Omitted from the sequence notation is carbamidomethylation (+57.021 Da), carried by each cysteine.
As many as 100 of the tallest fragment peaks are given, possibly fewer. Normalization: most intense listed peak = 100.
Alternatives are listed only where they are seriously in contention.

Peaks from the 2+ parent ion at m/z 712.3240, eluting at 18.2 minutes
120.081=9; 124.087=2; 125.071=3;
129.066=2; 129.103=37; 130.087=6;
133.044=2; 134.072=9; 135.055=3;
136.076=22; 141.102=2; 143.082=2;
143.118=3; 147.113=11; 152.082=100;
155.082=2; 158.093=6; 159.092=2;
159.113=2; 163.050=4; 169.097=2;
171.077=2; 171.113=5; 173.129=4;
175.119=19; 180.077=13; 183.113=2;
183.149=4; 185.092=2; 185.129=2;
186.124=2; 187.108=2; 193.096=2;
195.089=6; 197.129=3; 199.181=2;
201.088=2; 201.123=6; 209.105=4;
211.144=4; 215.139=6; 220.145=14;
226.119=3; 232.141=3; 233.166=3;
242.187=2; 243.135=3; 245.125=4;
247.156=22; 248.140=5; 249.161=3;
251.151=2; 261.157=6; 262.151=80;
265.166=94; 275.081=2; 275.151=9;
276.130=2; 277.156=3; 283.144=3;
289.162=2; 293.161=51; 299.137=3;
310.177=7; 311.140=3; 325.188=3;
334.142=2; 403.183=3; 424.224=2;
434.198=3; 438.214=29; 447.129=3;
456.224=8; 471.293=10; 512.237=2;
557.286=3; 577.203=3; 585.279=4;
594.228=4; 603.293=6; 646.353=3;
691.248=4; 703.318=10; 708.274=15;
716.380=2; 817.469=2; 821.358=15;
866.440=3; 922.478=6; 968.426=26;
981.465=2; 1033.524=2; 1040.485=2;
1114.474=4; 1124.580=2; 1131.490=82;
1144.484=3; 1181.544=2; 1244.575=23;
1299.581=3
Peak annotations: 175.12 y1 +R, 262.15 y2 +S, 434.20 y4 +GD, 594.23 y5 +C, 708.27 y6 +N, 821.36 y7 +I, 968.43 y8 +F, 1131.49 y9 +Y, 1244.58 y10 +I, 180.08 b1 +(ac)-H, 293.16 b2 +I, 456.22 b3 +Y, 603.29 b4 +F, 716.38 b5 +I, 158.09 y1-NH3, 245.13 y2-NH3, 577.20 y5-NH3, 691.25 y6-NH3, 1114.47 y9-NH3, 275.15 b2-H2O, 438.21 b3-H2O, 585.28 b4-H2O, 1144.48 b9-H2O, 152.08 a1, 265.17 a2, 703.32 precursor-H2O 2+, 249.16 internal IY-CO, 275.08 internal NC, 277.16 internal IY, 283.14 internal YF-CO, 311.14 internal YF, 424.22 internal IYF, 447.13 internal NCGD, 120.08 Imm-F, 133.04 Imm-C(cam), 136.08 Imm-Y
Ranked matches:
* (ac)-HIYFINCGDSR (80%)
Measured neutral mass: 1422.633 Da

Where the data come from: The analysed material came from Homo sapiens. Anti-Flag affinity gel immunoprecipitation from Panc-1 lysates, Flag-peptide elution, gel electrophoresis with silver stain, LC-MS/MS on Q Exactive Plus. The sample: strain: Panc-1; material: pancreatic ductal adenocarcinoma cells; treatment: pull-down with bait Flag-PAI-1; extract: anti-Flag immunoprecipitate. Digest: trypsin. Data were collected with HCD fragmentation on Q Exactive Plus.